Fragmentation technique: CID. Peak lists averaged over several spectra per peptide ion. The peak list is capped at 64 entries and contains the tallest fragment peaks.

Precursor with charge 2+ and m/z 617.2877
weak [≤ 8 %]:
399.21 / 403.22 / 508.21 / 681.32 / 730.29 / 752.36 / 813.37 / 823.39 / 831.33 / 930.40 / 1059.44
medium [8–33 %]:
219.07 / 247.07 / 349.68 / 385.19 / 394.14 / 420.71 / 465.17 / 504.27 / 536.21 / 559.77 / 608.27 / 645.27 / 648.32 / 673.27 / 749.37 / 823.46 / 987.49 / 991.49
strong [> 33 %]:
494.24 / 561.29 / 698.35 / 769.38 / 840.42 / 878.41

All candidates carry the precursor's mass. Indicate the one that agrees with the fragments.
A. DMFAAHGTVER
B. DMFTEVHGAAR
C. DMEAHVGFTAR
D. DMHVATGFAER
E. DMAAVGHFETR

The answer is A.

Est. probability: 99%
Fragment matches: y6+ (698.35) | y5+ (561.29) | y7+ (769.38) | y8+ (840.42) | y9++ (494.24) | y9+ (987.49) | b3+ (394.14) | b4+ (465.17) | y10++ (559.77) | y6++ (349.68) | b6+ (673.27) | y8++ (420.71) | b2+ (247.07) | parent-H2O++ (608.27) | a2+ (219.07) | y4+ (504.27) | b5+ (536.21) | a6+ (645.27) | y7++ (385.19) | b10+ (1059.44) | b7+ (730.29) | y6-NH3+ (681.32) | y8-NH3+ (823.39) | b9+ (930.40) | a5+ (508.21) | y3+ (403.22) | y7-NH3+ (752.36) | b8+ (831.33)